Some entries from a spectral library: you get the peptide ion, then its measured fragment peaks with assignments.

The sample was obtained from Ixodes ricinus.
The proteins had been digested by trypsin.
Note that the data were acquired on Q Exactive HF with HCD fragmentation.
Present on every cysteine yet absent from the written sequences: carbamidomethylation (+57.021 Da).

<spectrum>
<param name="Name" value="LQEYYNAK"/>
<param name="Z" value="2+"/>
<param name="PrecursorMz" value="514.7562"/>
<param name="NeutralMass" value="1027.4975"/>
<mass>110.07 128.64 129.10 130.09 131.12 136.08 147.11 152.07 175.12 194.13 197.13 208.10 218.15 225.12 229.25 229.28 229.31 230.11 230.13 230.15 230.17 232.14 241.08 242.15 278.11 293.11 299.14 307.29 315.17 332.19 332.23 343.16 349.15 371.19 376.24 386.21 404.15 441.18 449.21 478.23 484.77 495.26 507.19 623.24 635.28 658.32 769.35 787.36 898.39</mass>
<ab>96 76 233 120 966 823 247 99 139 83 117 197 420 383 211 615 133 117 191 151 131 108 102 515 322 227 117 271 241 543 79 95 101 108 87 85 85 113 450 164 128 516 119 134 93 544 185 999 624</ab>
<label>"" "" "y1-H2O" "y1-NH3" "" "imm Y" "y1" "" "" "" "" "" "y2" "b2-NH3" "" "" "" "" "" "" "" "" "" "b2" "internal YN" "internal EY" "" "" "y3-NH3" "y3" "" "" "" "b3" "" "" "" "internal YYN" "y7-H2O++" "y4-NH3" "" "y4" "" "" "" "y5" "y6-H2O" "y6" "y7-NH3"</label>
</spectrum>
Chance of being right: 99%

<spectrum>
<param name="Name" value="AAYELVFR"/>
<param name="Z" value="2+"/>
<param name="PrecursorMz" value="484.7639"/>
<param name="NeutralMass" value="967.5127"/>
<mass>115.09 120.08 129.10 136.08 143.08 154.00 175.12 265.12 304.76 307.26 324.32 396.33 407.67 421.25 490.12 534.34 623.29 663.38 826.44 827.45</mass>
<ab>215 169 174 999 186 108 152 174 119 782 133 120 115 181 110 671 113 611 442 152</ab>
<label>"a2" "imm F" "" "imm Y" "b2" "" "y1" "" "" "" "" "" "" "y3" "" "y4" "" "y5" "y6" ""</label>
</spectrum>
Chance of being right: 99%

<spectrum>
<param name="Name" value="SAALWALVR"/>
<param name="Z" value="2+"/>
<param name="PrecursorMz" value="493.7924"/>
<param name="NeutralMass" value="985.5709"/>
<mass>125.70 127.70 131.08 153.14 159.08 167.64 175.12 185.09 218.59 230.08 230.11 307.29 314.18 371.21 387.27 458.31 644.39 757.47 828.51</mass>
<ab>101 92 315 95 661 92 186 191 106 599 672 328 125 126 155 545 999 257 337</ab>
<label>"" "" "a2" "" "b2" "" "y1" "" "" "" "b3" "" "y5-NH3++" "internal ALW" "y3" "y4" "y5" "y6" "y7"</label>
</spectrum>
Chance of being right: 99%

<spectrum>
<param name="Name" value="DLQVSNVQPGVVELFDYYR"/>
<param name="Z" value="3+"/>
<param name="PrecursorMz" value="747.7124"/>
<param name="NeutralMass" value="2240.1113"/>
<mass>101.07 129.10 136.34 143.40 149.06 152.67 155.08 165.69 175.12 201.12 202.08 208.04 226.16 228.13 229.12 254.15 301.15 307.24 307.28 357.18 407.74 407.80 413.08 456.25 501.25 587.59 616.27 741.47 756.39 761.19 763.33 876.42 1005.47 1104.54 1105.53 1260.62 1357.67</mass>
<ab>440 144 175 142 171 140 440 172 295 982 158 164 283 241 679 357 246 262 999 711 214 186 165 197 711 156 438 158 222 158 741 638 947 814 440 190 802</ab>
<label>"imm Q" "" "" "" "" "" "internal PG" "" "y1" "a2" "internal SN" "" "" "internal QV" "b2" "internal PGV" "internal VSN" "" "" "b3" "" "" "" "b4" "y3" "" "y4" "" "b7" "" "y5" "y6" "y7" "y8" "" "y10" "y11"</label>
</spectrum>
Chance of being right: 99%

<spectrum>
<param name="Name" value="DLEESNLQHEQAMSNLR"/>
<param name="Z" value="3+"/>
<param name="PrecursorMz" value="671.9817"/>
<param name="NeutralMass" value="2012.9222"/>
<mass>110.07 175.12 183.11 185.13 201.12 207.52 229.12 230.16 230.19 241.08 245.11 261.86 307.27 314.17 358.16 369.12 371.12 421.14 446.99 466.54 489.28 543.26 620.32 691.35 720.85 731.33 732.33 764.37 819.41 820.39 828.89 884.42 884.90 893.41 948.45 1085.53</mass>
<ab>68 67 54 70 999 47 225 150 198 55 391 45 214 181 48 120 75 55 47 53 89 139 89 123 69 82 112 115 160 59 73 54 80 134 299 240</ab>
<label>"imm H" "y1" "" "" "a2" "" "b2" "" "" "" "" "" "" "" "b3" "" "" "" "" "" "y4" "y9++" "y5" "y6" "y12++" "" "" "y13++" "y7" "y14-NH3++" "y14++" "y15-H2O++" "y15-NH3++" "y15++" "y8" "y9"</label>
</spectrum>
Chance of being right: 99%